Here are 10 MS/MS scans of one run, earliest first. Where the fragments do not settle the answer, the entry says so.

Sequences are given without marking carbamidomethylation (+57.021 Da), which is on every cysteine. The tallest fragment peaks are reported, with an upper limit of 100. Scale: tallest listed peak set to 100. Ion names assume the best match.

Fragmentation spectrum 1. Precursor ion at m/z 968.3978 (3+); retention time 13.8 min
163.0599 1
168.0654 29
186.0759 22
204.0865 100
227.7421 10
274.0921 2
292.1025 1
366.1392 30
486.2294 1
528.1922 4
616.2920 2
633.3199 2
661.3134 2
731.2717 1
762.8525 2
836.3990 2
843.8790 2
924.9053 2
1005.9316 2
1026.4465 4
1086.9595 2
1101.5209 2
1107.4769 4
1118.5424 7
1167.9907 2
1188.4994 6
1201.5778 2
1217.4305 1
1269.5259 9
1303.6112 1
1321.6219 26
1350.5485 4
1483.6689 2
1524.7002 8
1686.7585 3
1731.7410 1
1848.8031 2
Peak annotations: nothing assigned
Candidates: no confident match

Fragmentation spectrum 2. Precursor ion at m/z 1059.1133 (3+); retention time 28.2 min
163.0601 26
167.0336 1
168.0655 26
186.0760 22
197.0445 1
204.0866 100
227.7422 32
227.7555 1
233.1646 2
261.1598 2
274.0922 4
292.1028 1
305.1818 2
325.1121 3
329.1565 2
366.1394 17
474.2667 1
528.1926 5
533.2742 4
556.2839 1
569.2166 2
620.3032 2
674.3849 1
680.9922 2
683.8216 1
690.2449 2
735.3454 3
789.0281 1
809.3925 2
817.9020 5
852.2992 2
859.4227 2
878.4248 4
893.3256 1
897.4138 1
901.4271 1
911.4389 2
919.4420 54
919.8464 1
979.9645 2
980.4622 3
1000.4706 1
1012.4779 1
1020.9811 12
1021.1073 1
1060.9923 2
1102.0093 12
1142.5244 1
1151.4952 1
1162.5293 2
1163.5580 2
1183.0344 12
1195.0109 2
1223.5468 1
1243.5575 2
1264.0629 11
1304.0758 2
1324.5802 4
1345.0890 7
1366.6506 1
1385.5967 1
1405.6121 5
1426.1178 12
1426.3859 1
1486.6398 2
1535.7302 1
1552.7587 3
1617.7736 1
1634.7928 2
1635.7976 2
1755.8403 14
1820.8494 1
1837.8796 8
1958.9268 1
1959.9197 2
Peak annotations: {"y3 +GTK": 305.18, "y5 +PM": 533.27, "y6 +S": 620.30, "b3 +RGD": 329.16, "b5 +LN": 556.28, "oxonium HexNAc-2H2O": 168.07, "oxonium HexNAc-H2O": 186.08, "oxonium HexNAc": 204.09, "oxonium HexHexNAc": 366.14, "oxonium Hex2HexNAc": 528.19, "Y2^3+": 680.99, "Y4^3+": 789.03, "Y0^2+": 817.90, "Y1^2+": 919.44, "Y2^2+": 1020.98, "Y3^2+": 1102.01, "Y4^2+": 1183.03, "Y5^2+": 1264.06, "Y0": 1634.79, "Y1": 1837.88, "Y0 isotope": 1635.80}
Candidates:
* RGDLNINMTSPMGTK carrying about 1541 Da of N-glycan of unsettled composition, 90%

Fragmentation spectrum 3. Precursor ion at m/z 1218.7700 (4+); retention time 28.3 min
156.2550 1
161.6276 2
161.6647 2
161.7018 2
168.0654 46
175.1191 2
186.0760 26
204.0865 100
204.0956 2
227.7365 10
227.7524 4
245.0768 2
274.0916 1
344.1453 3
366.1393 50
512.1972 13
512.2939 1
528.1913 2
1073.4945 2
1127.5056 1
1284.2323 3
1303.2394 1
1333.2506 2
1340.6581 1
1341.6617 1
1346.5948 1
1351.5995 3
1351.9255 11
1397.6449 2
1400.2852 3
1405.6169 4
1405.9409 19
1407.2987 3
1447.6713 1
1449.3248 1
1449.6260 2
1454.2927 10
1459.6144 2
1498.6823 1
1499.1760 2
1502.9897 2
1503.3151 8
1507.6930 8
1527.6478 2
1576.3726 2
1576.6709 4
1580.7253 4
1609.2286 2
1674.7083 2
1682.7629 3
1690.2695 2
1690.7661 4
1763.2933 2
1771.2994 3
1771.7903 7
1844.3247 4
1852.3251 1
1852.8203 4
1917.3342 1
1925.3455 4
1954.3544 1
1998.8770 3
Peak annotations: {"y1 +R": 175.12, "y4 +HTV": 512.29, "b2 +ED": 245.08, "b3 +V": 344.15, "b12": 1459.61, "b14 +SQ": 1674.71, "oxonium HexNAc-2H2O": 168.07, "oxonium HexNAc-H2O": 186.08, "oxonium HexNAc": 204.09, "oxonium HexHexNAc": 366.14, "oxonium HexHexNAcFuc": 512.20, "oxonium Hex2HexNAc": 528.19, "Y1^2+": 1507.69, "Y1+Fuc^2+": 1580.73, "Y2^2+": 1609.23, "Y3^2+": 1690.27, "Y4^2+": 1771.30, "Y5^2+": 1852.33, "Y3^2+ isotope": 1690.77, "Y4^2+ isotope": 1771.79, "Y5^2+ isotope": 1852.82}
Candidates:
* EDVVFTCQVEHDSQPAITENHTVR, glycosylated (about 2061 Da of glycan, composition uncertain), 90%

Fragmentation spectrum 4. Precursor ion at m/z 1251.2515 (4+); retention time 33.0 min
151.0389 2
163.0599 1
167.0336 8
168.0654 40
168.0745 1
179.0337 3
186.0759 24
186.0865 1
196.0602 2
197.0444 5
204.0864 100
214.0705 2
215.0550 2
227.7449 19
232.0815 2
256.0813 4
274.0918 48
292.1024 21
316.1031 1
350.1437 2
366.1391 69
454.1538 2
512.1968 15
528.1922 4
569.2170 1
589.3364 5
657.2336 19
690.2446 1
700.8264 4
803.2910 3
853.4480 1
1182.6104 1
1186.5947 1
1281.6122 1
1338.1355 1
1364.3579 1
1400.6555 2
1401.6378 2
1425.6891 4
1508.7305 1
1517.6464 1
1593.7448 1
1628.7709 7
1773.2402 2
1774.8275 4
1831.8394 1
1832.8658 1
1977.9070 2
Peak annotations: {"y5": 589.34, "y7 +TY": 853.45, "y10 +SLE": 1182.61, "oxonium HexNAc-2H2O": 168.07, "oxonium HexNAc-H2O": 186.08, "oxonium HexNAc": 204.09, "oxonium NeuAc-H2O": 274.09, "oxonium NeuAc": 292.10, "oxonium HexHexNAc": 366.14, "oxonium HexHexNAcFuc": 512.20, "oxonium Hex2HexNAc": 528.19, "oxonium HexHexNAcNeuAc": 657.23, "Y0": 1425.69, "Y1": 1628.77, "Y1+Fuc": 1774.83, "Y2": 1831.84, "Y2+Fuc": 1977.91}
Candidates:
* N[+3575.2695]ESLETYPLTMK at M+1, 90%
Calculated mass: 4999.9553 Da; Order taken from the database: N1-E2, S3-E5, T6-Y7, P8-K12

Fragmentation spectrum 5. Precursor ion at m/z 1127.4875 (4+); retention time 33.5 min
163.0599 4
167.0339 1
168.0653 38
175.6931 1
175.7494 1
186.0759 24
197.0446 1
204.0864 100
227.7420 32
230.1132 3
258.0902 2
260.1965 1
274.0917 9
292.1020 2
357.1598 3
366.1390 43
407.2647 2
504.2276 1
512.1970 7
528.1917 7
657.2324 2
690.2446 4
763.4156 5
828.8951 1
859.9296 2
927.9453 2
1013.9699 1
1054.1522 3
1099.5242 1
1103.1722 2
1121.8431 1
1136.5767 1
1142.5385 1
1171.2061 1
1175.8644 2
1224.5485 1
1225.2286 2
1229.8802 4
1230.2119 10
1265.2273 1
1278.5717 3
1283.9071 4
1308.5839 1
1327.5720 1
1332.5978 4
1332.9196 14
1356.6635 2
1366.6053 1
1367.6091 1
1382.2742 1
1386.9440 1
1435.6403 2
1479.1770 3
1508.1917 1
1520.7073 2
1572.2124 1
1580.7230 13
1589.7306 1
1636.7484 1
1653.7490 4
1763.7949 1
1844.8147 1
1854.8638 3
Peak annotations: {"y2 +IK": 260.20, "y3 +F": 407.26, "y6 +PCV": 763.42, "y10": 1136.58, "y12 +GY": 1356.66, "y14^2+ +HY": 828.90, "y16^2+ +PT": 927.95, "y18^2+ +GD": 1013.97, "y21^2+ +SGI": 1142.54, "b2 +TQ": 230.11, "oxonium HexNAc-2H2O": 168.07, "oxonium HexNAc-H2O": 186.08, "oxonium HexNAc": 204.09, "oxonium HexHexNAc": 366.14, "oxonium HexHexNAcFuc": 512.20, "oxonium Hex2HexNAc": 528.19, "Y1^3+": 1054.15, "Y2^3+": 1121.84, "Y3^3+": 1175.86, "Y4^3+": 1229.88, "Y0^2+": 1479.18, "Y1^2+": 1580.72, "Y1+Fuc^2+": 1653.75, "internal PC": 258.09, "internal PCV": 357.16, "internal PCVF": 504.23, "Y4^3+ isotope": 1230.21}
Candidates:
* TQLGNCSGIGDPTHYGYSTGQPCVFIK plus an N-glycan near 1550 Da; its composition is open, 90%

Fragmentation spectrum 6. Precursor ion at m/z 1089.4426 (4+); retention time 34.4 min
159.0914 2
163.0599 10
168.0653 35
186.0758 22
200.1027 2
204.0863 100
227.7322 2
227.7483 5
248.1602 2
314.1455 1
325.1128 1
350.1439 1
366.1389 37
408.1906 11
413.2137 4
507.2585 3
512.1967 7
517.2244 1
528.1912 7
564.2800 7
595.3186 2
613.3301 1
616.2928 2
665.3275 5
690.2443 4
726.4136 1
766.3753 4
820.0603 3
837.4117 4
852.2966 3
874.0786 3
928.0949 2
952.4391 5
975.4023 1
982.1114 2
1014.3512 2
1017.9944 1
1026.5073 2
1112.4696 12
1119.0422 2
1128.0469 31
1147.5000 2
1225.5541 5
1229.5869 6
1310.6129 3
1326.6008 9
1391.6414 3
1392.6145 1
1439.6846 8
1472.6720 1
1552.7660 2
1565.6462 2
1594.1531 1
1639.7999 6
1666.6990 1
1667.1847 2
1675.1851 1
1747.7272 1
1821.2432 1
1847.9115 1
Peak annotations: nothing assigned
Candidates: unknown

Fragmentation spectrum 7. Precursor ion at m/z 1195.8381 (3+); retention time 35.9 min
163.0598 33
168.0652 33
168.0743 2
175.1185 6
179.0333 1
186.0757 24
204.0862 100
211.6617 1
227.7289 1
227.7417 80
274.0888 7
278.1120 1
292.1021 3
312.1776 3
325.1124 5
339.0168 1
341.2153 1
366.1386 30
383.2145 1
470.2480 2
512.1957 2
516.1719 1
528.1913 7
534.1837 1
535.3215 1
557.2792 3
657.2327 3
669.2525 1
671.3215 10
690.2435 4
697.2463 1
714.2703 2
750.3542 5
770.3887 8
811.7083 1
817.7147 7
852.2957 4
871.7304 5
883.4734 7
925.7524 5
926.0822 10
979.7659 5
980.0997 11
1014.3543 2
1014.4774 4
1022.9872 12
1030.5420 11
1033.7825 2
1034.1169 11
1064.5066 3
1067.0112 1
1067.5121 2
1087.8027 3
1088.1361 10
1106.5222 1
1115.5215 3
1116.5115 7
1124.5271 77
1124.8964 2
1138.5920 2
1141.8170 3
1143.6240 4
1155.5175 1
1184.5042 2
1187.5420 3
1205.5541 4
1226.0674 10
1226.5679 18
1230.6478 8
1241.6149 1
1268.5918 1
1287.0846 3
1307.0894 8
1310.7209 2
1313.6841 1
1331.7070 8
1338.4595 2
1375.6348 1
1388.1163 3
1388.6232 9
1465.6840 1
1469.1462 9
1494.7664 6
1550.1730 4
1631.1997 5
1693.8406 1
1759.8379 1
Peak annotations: {"y1 +R": 175.12, "y2 +H": 312.18, "y3 +A": 383.21, "y4 +S": 470.25, "y5 +S": 557.28, "y6 +N": 671.32, "y7 +V": 770.39, "y8 +L": 883.47, "y9 +F": 1030.54, "y10 +L": 1143.62, "y11 +S": 1230.65, "y12 +T": 1331.71, "y13 +Y": 1494.77, "b6": 714.27, "y12-H2O": 1313.68, "b5-NH3": 534.18, "b6-NH3": 697.25, "oxonium HexNAc-2H2O": 168.07, "oxonium HexNAc-H2O": 186.08, "oxonium HexNAc": 204.09, "oxonium HexHexNAc": 366.14, "oxonium Hex2HexNAc": 528.19, "Y2^3+": 817.71, "Y3^3+": 871.73, "Y4^3+": 925.75, "Y5^3+": 979.77, "Y0^2+": 1022.99, "Y1^2+": 1124.53, "Y2^2+": 1226.07, "Y3^2+": 1307.09, "Y4^2+": 1388.12, "Y5^2+": 1469.15, "internal YN": 278.11, "Y4^3+ isotope": 926.08, "Y5^3+ isotope": 980.10, "Y2^2+ isotope": 1226.57}
Candidates:
* DGTYNYTSLFLVNSSAHR with an N-glycan of about 1541 Da, composition not settled, 90%

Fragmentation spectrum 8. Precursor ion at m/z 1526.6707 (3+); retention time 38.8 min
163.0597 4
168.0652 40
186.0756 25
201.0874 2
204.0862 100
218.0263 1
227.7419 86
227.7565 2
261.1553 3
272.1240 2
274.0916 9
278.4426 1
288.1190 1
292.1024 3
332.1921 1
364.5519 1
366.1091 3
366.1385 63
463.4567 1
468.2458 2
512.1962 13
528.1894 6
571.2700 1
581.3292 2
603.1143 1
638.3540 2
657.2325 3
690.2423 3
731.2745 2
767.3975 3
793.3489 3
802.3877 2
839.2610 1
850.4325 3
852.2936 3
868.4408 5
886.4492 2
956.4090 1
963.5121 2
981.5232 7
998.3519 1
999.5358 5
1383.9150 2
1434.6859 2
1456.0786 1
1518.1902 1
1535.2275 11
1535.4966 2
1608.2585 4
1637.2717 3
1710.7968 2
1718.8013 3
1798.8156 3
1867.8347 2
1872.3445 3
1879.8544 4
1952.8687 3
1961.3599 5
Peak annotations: {"y2 +NK": 261.16, "y3 +A": 332.19, "y7": 793.35, "y8 +Y": 956.41, "y18": 1867.83, "b2 +AE": 201.09, "b3 +A": 272.12, "b6 +LGE": 571.27, "b9 +TLT": 886.45, "b10 +L": 999.54, "b8-H2O": 767.40, "b9-H2O": 868.44, "b10-H2O": 981.52, "oxonium HexNAc-2H2O": 168.07, "oxonium HexNAc-H2O": 186.08, "oxonium HexNAc": 204.09, "oxonium HexHexNAc": 366.14, "oxonium HexHexNAcFuc": 512.20, "oxonium Hex2HexNAc": 528.19, "Y1^2+": 1535.23, "Y1+Fuc^2+": 1608.26, "Y4^2+": 1798.82, "Y5^2+": 1879.85, "internal GET": 288.12}
Candidates:
* AEALGETLTLPGLVSADNGTYTCEAANK with an N-glycan of about 1712 Da, composition not settled, 90%

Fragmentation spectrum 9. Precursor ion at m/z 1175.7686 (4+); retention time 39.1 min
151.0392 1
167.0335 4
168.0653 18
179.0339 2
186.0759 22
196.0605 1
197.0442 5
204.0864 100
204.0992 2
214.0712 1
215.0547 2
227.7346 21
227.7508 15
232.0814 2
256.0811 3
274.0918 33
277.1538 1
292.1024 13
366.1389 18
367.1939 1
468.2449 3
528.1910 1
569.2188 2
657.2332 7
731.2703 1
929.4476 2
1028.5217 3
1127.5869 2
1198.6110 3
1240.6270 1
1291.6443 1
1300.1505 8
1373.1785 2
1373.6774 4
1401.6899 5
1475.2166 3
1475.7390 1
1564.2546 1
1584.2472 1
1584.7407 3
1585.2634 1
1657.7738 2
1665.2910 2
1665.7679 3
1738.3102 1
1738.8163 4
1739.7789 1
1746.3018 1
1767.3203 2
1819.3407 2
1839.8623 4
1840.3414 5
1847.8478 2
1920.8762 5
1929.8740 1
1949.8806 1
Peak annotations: {"y3 +GYK": 367.19, "y4 +T": 468.24, "b2 +YI": 277.15, "b7": 929.45, "b8 +V": 1028.52, "b9 +V": 1127.59, "b10 +A": 1198.61, "oxonium HexNAc-2H2O": 168.07, "oxonium HexNAc-H2O": 186.08, "oxonium HexNAc": 204.09, "oxonium NeuAc-H2O": 274.09, "oxonium NeuAc": 292.10, "oxonium HexHexNAc": 366.14, "oxonium Hex2HexNAc": 528.19, "oxonium HexHexNAcNeuAc": 657.23, "Y1^2+": 1300.15, "Y1+Fuc^2+": 1373.18, "Y2^2+": 1401.69, "Y1+Fuc^2+ isotope": 1373.68}
Candidates:
* YIITWDHVVALSN[+2303.8409]ESTVTGYK, 90%
Calculated mass: 4699.0468 Da; Order taken from the database: Y1-I2, I3-H7, L11-V17, G19-K21

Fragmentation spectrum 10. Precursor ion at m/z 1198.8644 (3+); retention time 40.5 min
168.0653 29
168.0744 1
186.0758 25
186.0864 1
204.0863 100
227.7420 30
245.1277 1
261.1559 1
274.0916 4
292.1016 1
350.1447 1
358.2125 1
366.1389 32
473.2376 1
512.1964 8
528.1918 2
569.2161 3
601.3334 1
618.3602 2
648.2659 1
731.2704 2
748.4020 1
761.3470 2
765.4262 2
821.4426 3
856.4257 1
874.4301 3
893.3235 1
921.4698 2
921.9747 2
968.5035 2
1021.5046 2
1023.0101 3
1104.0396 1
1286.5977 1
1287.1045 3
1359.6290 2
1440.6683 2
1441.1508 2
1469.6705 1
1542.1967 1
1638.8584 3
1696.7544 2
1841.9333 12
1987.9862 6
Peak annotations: {"y2 +NK": 261.16, "y5 +PFL": 618.36, "y6 +F": 765.43, "b6": 648.27, "b7 +L": 761.35, "b8 +I": 874.43, "b9 +F": 1021.50, "y5-NH3": 601.33, "y6-NH3": 748.40, "b8-H2O": 856.43, "oxonium HexNAc-2H2O": 168.07, "oxonium HexNAc-H2O": 186.08, "oxonium HexNAc": 204.09, "oxonium HexHexNAc": 366.14, "oxonium HexHexNAcFuc": 512.20, "oxonium Hex2HexNAc": 528.19, "Y1^2+": 921.47, "Y2^2+": 1023.01, "Y3^2+": 1104.04, "Y0": 1638.86, "Y1": 1841.93, "Y1+Fuc": 1987.99, "internal FP": 245.13, "internal IFP": 358.21, "Y1^2+ isotope": 921.97}
Candidates:
* MTQESALIFPFLNK with an N-glycan of about 1956 Da, composition not settled, 90%

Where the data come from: Proteins were cut into peptides with trypsin. MS/MS fragmentation: HCD.